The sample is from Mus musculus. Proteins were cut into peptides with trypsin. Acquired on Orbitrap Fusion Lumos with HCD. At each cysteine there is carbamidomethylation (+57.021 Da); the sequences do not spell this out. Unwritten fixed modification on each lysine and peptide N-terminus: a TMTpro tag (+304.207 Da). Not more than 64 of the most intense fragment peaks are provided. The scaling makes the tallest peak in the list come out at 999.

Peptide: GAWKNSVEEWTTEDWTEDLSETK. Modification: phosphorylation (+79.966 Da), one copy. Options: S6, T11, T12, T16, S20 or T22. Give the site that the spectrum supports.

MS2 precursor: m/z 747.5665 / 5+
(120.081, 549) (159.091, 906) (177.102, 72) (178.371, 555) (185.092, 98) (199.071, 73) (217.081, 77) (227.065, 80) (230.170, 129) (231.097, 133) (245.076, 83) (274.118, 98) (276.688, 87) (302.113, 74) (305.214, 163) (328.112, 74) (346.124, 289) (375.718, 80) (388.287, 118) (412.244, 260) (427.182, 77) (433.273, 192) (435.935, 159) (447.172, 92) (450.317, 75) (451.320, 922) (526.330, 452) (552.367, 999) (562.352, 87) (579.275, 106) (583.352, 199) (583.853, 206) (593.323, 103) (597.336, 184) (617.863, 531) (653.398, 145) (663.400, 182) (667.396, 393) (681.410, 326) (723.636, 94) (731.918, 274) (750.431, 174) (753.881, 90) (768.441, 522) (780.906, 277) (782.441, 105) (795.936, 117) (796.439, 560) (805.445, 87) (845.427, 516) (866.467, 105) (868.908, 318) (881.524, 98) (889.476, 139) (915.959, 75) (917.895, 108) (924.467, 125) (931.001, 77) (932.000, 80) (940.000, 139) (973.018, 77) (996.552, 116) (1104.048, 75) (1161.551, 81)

The signal assigned to b8++ at 780.906 and b9++ at 845.427 is compatible with S6 and not with T11. The site that agrees with b8++ at 780.906 and b9++ at 845.427 is S6 and not T12. Compatible with b8++ at 780.906, b9++ at 845.427 and b14++ at 1161.551: S6. Not compatible: T16. The peptide is GAWKNS[Phospho]VEEWTTEDWTEDLSETK, with the modification on S6.

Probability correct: 0.99
Ions assigned: {"imm(W)": 159.09, "int SE-H2O": 199.07, "int SE": 217.08, "int ED-H2O": 227.07, "int TE": 231.10, "int ED": 245.08, "int DW-CO": 274.12, "y2++": 276.69, "int DW": 302.11, "tag ion": 305.21, "int TED-H2O": 328.11, "int TED": 346.12, "y4-H2O++": 375.72, "b2+": 433.27, "int TTED": 447.17, "y1+": 451.32, "b4++": 526.33, "y2+": 552.37, "b5++": 583.35, "b5++ M+1": 583.85, "b6-H3PO4++": 617.86, "y3-H2O+": 663.40, "b7-H3PO4++": 667.40, "y3+": 681.41, "b8-H3PO4++": 731.92, "y4-H2O+": 750.43, "y4+": 768.44, "b8++": 780.91, "b9-H3PO4++": 796.44, "b9++": 845.43, "y5+": 881.52, "b10-H3PO4++": 889.48, "b11-H3PO4++": 940.00, "y6+": 996.55, "b14++": 1161.55}